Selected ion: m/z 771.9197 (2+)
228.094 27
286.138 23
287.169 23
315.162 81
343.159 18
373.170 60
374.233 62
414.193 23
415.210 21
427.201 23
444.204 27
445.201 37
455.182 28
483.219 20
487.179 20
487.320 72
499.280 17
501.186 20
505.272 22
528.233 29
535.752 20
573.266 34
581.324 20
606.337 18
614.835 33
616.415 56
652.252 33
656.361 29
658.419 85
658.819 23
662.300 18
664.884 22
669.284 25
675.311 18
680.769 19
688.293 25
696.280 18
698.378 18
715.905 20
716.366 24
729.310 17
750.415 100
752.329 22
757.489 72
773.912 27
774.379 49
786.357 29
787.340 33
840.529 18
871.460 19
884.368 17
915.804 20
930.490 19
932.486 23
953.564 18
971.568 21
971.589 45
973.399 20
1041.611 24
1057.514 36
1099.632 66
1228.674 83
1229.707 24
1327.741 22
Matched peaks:
y3 374.23
y4 487.32
y5 658.42
y6 757.49
y8 971.59
y10 1099.63
y11 1228.67
y11²⁺ 614.84
y12 1327.74
b4 315.16
b5 444.20
b9 786.36
y8-H2O 953.56
y11-NH3²⁺ 606.34
b6-H2O 483.22
b8-H2O 669.28
a4 287.17
int. GVE 286.14
int. GVEG 343.16
int. SGVE 373.17
Peptide matches:
#1 ASGVEGADVVK(carb)LLNK | 0.90
Modified residues: carbamylation on K11; Formula: C66H115N19O23; Mass error: -10.7 ppm; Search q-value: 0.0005; Precursor neutral mass: 1541.825 Da

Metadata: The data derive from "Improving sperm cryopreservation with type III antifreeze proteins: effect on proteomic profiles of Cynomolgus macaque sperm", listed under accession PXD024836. Experimental condition: organism: Macaca fascicularis; material: sperm. The peptides come from proteins digested with trypsin. The experiment used timsTOF Pro as its mass spectrometer.